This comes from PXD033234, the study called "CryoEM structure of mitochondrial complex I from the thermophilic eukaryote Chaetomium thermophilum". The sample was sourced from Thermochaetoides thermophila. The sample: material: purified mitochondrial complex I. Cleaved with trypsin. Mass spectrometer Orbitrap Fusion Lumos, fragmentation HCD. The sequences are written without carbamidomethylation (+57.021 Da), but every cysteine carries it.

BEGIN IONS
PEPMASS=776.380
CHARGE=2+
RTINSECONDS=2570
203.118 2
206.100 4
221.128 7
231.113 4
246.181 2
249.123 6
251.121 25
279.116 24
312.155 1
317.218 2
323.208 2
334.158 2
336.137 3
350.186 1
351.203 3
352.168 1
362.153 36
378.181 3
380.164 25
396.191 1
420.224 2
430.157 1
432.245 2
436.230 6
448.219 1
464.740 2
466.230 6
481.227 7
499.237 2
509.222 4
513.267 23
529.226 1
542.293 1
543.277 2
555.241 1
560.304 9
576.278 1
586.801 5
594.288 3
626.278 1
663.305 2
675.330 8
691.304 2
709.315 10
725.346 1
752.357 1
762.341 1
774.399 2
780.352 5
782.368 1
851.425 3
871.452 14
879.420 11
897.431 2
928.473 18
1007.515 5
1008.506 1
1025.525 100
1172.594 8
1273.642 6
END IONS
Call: MFTFPGPVDQDAVK
Estimated confidence: 99%
PTMs: none
Elemental formula: C71H106N16O21S
Calculated mass: 1550.7439 Da
Explained intensity: 84%
Cleavages seen: 11 of 13
Protein's organism: Chaetomium thermophilum
Measured neutral mass: 1550.745 Da
Stretches of unproven order: M1-F2, V13-K14
Annotation: 221.128 (FT-28 internal) | 231.113 (FT-18 internal) | 246.181 (y2) | 249.123 (FT internal) | 251.121 (a2) | 279.116 (b2) | 312.155 (PVD internal) | 317.218 (y3) | 351.203 (PGPV internal) | 352.168 (a3) | 362.153 (b3-18) | 378.181 (FTF-18 internal) | 380.164 (b3) | 396.191 (FTF internal) | 430.157 (DQDA internal) | 432.245 (y4) | 436.230 (y8^2+) | 464.740 (y9^2+) | 466.230 (PGPVD internal) | 509.222 (b4-18) | 513.267 (y10^2+) | 542.293 (y5-18) | 543.277 (y5-17) | 555.241 (PVDQD internal) | 560.304 (y5) | 586.801 (y11^2+) | 594.288 (PGPVDQ internal) | 626.278 (PVDQDA internal) | 675.330 (y6) | 774.399 (y7) | 871.452 (y8) | 928.473 (y9) | 1007.515 (y10-18) | 1008.506 (y10-17) | 1025.525 (y10) | 1172.594 (y11) | 1273.642 (y12)